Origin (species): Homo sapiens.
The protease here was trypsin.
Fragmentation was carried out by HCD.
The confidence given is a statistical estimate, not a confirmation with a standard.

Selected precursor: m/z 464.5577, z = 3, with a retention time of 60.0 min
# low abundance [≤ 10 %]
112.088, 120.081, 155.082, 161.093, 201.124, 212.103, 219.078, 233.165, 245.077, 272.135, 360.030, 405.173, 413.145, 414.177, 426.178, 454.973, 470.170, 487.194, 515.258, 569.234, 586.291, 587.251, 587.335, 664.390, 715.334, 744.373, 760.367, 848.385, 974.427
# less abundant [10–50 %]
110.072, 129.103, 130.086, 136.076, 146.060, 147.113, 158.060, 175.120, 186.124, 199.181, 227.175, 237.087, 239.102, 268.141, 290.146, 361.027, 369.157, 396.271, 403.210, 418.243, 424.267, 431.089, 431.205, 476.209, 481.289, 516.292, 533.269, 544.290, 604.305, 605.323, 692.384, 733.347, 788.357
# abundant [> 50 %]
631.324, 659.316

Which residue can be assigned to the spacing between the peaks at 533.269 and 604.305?
The gap comes to 71.036. The residue that fits is alanine (A), residue mass 71.037.

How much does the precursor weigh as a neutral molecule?
In daltons, 1390.651, from (m/z − 1.00728) × 3.

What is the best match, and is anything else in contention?
[Gln->pyro-Glu]-QRYLDEADRDK - confident

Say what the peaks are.
112.088: imm. R-NH3
129.103: y1-H2O
130.086: y1-NH3
136.076: imm. Y
147.113: y1
245.077: internal DE
268.141: b2
272.135: internal DR
403.210: a3
414.177: b3-NH3
418.243: y3
431.205: b3
515.258: y4-H2O
516.292: a4
533.269: y4
544.290: b4
586.291: y5-H2O
604.305: y5
631.324: a5
659.316: b5
715.334: y6-H2O
733.347: y6
760.367: a6
788.357: b6
848.385: y7
974.427: b8

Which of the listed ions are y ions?
y1, y3, y4, y5, y6 and y7.

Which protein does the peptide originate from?
High mobility group protein 20A (HMG20A, Q9NP66), residues 150 to 160.

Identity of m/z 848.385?
m/z 848.385 is y7: the last 7 residues (DEADRDK), charge 1+.